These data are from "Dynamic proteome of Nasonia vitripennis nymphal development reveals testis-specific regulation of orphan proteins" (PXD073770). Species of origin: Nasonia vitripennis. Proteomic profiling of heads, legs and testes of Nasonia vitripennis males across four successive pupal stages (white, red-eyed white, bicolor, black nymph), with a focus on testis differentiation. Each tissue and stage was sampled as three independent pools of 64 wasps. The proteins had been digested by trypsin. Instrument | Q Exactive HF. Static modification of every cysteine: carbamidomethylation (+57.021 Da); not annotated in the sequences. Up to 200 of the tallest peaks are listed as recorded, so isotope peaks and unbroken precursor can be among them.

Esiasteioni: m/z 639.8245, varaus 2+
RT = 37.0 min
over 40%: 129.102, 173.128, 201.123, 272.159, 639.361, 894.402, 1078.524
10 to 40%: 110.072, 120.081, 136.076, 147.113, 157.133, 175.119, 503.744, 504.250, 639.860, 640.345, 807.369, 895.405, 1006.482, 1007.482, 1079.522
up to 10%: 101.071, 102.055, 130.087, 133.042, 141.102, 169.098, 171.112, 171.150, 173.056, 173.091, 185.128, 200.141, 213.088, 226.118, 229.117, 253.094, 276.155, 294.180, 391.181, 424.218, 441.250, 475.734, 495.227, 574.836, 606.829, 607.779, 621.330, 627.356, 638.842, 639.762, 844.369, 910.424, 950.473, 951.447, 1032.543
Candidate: TVAISSTDIDEK
Conf.: 0.99
Alternatives: none found
Chemical formula: C53H91N13O23 | Theoretical neutral mass: 1277.6351 Da | Precursor error: -0.5 ppm | Intensity explained: 57% | Cleavages seen: 7 of 11 | Protein match: Pyridoxal kinase (100123465, A0A7M7HCE3)
Fragment ions: 147.113 y1+ | 276.155 y2+ | 391.181 y3+ | 807.369 y7+ | 894.402 y8+ | 1007.482 y9+ | 1078.524 y10+ | 201.123 b2+ | 272.159 b3+ | 129.102 y1-H2O+ | 130.087 y1-NH3+ | 173.128 a2+ | 157.133 internal AI-CO | 171.112 internal VA | 185.128 internal AI | 229.117 internal DI | 102.055 imm E | 895.405 y8+ 13C | 1079.522 y10+ 13C